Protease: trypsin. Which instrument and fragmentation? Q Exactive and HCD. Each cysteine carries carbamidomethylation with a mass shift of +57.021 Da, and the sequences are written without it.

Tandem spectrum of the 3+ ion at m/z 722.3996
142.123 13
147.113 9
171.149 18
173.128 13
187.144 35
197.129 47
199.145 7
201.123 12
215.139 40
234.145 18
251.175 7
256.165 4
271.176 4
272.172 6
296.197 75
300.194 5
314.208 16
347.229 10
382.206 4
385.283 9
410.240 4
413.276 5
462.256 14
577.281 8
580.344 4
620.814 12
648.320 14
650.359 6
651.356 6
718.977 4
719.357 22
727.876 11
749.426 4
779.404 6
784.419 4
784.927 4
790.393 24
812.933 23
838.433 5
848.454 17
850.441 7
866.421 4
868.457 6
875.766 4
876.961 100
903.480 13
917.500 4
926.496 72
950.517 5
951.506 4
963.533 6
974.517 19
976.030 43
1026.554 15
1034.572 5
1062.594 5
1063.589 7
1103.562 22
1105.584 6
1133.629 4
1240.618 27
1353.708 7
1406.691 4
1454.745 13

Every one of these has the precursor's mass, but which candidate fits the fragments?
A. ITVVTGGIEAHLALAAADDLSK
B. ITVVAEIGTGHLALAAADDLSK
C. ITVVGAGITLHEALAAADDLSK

C - ITVVGAGITLHEALAAADDLSK.

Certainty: 0.99
Marked peaks:
147.113 y(1)
171.149 internal VV-CO
173.128 internal TV-CO
187.144 a(2)
197.129 b(2)-H2O
199.145 internal VV
201.123 internal TV
215.139 b(2)
234.145 y(2)
256.165 internal VVG
296.197 b(3)-H2O
300.194 internal TVV
314.208 b(3)
347.229 y(3)
385.283 a(4)
413.276 b(4)
462.256 y(4)
577.281 y(5)
580.344 b(7)-H2O
620.814 y(12)²⁺
648.320 y(6)
719.357 y(7)
727.876 y(14)²⁺
784.419 y(15)²⁺
784.927 y(15)²⁺ isotope
790.393 y(8)
812.933 y(16)²⁺
848.454 y(17)²⁺
876.961 y(18)²⁺
903.480 y(9)
926.496 y(19)²⁺
974.517 y(10)
976.030 y(20)²⁺
1026.554 y(21)²⁺
1103.562 y(11)
1240.618 y(12)
1353.708 y(13)
1454.745 y(14)